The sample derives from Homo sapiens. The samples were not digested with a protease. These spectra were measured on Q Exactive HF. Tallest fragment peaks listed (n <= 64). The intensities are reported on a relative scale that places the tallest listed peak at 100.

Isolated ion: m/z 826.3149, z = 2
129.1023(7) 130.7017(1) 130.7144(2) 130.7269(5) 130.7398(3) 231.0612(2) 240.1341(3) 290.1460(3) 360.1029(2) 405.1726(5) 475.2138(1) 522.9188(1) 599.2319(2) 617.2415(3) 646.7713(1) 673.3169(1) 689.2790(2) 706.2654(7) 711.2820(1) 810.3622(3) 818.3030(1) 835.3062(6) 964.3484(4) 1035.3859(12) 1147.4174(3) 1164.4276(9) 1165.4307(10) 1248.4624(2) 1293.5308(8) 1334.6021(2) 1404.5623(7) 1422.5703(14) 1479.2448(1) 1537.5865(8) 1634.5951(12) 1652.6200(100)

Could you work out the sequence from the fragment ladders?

Precursor neutral mass is 1650.615 Da (m/z 826.3149, charge state 2+).

y series, C-terminal residue first, counted from water plus a proton (19.018):
y2 290.1460: +271.1282 = a mass that would fit D + R
y3 405.1726: +115.0266 = D
y? 706.2654: +301.0928 = a mass that would fit D + W
y? 835.3062: +129.0408 = E
y? 964.3484: +129.0422 = E
y? 1035.3859: +71.0375 = A
y? 1164.4276: +129.0417 = E
Spacing between the final y ion and MH+: 487.19 = a stretch of undetermined residues

b ladder as read from the N-terminus, with a proton (1.007) as the base:
b2 231.0612: +230.0539 = perhaps D + D
b3 360.1029: +129.0417 = E
b5 617.2415: +257.1386 = a mass that would fit E + K, or R + T

Between the cleavages of b 360.1029 and y 1164.4276, by the precursor mass: 128.10 = K

These steps get as far as [230.0539]EKEAEE[301.0928]D[271.1282], leaving the gaps open.

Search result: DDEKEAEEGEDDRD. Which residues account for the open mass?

230.0539 Da is DD, whose residues add up to 230.054.
301.0928 Da is GED, whose residues add up to 301.091.
271.1282 Da is RD, whose residues add up to 271.128.
The whole peptide comes to 1650.613 Da, against 1650.615 measured.

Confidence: 0.99
Ion assignments: 290.1460 = y2, 405.1726 = y3, 706.2654 = y6, 835.3062 = y7, 964.3484 = y8, 1035.3859 = y9, 1164.4276 = y10, 646.7713 = y11²⁺, 711.2820 = y12²⁺, 231.0612 = b2, 360.1029 = b3, 617.2415 = b5, 599.2319 = b5-H2O, 1165.4307 = y10 isotope